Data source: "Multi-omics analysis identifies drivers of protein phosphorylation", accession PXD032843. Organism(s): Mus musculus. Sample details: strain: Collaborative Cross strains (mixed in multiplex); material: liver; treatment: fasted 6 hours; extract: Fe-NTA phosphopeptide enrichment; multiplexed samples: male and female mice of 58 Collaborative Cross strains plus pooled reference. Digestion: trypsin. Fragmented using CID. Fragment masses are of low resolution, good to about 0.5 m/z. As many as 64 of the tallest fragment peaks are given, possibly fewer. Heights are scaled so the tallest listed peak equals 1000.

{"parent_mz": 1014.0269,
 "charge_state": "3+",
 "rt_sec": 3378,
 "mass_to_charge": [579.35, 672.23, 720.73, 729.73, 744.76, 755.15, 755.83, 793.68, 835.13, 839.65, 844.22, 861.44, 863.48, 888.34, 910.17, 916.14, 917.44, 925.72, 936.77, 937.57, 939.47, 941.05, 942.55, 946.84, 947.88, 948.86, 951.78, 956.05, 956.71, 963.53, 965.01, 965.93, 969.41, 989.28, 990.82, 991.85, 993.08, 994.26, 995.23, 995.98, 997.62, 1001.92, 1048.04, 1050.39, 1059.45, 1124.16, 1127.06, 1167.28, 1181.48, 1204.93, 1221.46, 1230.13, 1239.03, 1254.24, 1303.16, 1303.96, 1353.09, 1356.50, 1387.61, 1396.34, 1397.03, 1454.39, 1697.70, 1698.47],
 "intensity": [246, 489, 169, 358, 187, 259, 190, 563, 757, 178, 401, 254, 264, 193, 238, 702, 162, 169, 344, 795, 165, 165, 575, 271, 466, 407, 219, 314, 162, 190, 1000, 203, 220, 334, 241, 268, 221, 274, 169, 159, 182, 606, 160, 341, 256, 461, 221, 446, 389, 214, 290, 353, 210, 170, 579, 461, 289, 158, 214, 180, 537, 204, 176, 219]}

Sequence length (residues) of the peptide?
Residues: 23.

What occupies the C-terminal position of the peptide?
Residue: aspartate (D).

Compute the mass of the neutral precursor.
By the relation M = (m/z − 1.00728) × 3, M is 3039.059 Da.

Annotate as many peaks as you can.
[(1167.28, "y9"), (1454.39, "y12 +TGE"), (1697.70, "y14 +DQ"), (1356.50, "y22^2"), (672.23, "b9^2"), (729.73, "b10^2 +D"), (793.68, "b11^2 +Q"), (844.22, "b12^2 +T"), (937.57, "b14^2 +GE"), (1124.16, "b17^2 +DEE"), (1181.48, "b18^2 +D"), (1239.03, "b19^2 +D"), (1396.34, "b21^2 +EW"), (744.76, "b11-H3PO4^2"), (888.34, "b14-H3PO4^2"), (1050.39, "b16-H2O^2"), (1230.13, "b19-H2O^2"), (1387.61, "b21-H2O^2"), (579.35, "b3 or b7^2"), (1059.45, "b16^2 or b7-H3PO4")]

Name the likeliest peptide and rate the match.
(+229.16)-VIHS(+79.97)S(+79.97)DEGEDQTGEDEEDDEWDD
P(correct): 99%

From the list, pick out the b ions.
b9, b10, b11, b12, b14, b17, b18, b19 and b21.

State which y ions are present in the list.
y9, y12, y14 and y22.

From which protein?
Actin nucleation-promoting factor WAS (Was, P70315), residues 498 to 520.